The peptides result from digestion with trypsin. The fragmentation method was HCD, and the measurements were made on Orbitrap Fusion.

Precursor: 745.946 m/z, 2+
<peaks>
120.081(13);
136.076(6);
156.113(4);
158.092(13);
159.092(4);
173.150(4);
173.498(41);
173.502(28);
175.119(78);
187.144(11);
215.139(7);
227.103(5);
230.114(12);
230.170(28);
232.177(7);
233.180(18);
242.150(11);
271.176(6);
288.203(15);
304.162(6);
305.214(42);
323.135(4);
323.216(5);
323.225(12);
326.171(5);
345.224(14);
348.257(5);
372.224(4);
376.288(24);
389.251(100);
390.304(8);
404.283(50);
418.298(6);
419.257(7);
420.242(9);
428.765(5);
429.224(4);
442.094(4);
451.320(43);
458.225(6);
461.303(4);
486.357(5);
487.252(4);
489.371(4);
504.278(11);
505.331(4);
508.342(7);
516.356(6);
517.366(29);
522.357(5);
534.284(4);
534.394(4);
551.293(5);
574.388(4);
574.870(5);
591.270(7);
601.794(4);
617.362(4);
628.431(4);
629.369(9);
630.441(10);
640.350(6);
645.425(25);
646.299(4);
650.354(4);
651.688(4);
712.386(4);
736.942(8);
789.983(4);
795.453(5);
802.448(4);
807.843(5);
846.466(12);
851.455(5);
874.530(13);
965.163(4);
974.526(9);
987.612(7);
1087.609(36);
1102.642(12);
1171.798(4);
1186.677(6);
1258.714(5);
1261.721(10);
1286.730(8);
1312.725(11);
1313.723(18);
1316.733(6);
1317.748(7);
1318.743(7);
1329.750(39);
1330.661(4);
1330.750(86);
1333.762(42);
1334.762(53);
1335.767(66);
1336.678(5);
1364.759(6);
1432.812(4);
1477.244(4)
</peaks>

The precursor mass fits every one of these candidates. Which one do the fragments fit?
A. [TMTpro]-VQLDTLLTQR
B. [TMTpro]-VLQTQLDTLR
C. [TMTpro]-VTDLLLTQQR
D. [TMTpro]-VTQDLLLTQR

B, which is [TMTpro]-VLQTQLDTLR. Count the b and y ions that match: 5 for A, 14 for B, 4 for C and 4 for D.

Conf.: 99%
Fragment annotation: y1 (175.12) | y2 (288.20) | y3 (389.25) | y4 (504.28) | y5 (617.36) | y7 (846.47) | y8 (974.53) | y9 (1087.61) | b1 (404.28) | b2 (517.37) | b3 (645.43) | b5 (874.53) | b6 (987.61) | b7 (1102.64) | y1-NH3 (158.09) | y2-NH3 (271.18) | y3-NH3 (372.22) | y4-NH3 (487.25) | a1 (376.29) | a2 (489.37) | precursor-H2O^2 (736.94) | internal TQLD (458.23) | whole tag (305.21)